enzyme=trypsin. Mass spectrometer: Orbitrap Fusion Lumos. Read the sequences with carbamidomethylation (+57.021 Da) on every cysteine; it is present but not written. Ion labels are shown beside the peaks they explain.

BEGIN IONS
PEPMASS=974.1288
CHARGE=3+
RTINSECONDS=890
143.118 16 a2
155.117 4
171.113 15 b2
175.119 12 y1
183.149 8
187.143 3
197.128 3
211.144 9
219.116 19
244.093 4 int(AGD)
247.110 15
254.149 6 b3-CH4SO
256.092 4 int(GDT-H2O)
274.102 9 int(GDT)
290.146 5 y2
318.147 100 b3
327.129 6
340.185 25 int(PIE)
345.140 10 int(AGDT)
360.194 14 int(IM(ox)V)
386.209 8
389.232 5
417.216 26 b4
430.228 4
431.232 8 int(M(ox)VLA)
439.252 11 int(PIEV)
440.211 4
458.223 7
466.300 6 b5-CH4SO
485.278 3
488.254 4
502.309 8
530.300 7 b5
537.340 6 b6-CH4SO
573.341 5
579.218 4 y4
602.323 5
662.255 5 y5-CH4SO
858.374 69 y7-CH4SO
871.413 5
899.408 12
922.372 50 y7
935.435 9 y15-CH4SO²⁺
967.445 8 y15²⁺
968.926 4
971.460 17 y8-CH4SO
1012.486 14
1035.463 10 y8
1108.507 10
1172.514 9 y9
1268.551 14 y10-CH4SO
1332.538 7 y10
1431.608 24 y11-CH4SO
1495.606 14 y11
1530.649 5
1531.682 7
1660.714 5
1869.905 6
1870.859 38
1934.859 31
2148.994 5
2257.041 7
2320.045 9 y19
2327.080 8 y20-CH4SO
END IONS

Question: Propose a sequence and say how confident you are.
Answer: GIM(ox)VLAGDTLPIEVYCHLPVM(ox)CEDR
Estimated confidence: 0.99

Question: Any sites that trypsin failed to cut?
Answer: No missed cleavages.

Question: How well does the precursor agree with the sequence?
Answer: m/z calculated: 974.1286. Resulting error: +0.2 ppm.

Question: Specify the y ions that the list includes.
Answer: y1, y2, y4, y7, y8, y9, y10, y11, y15 and y19.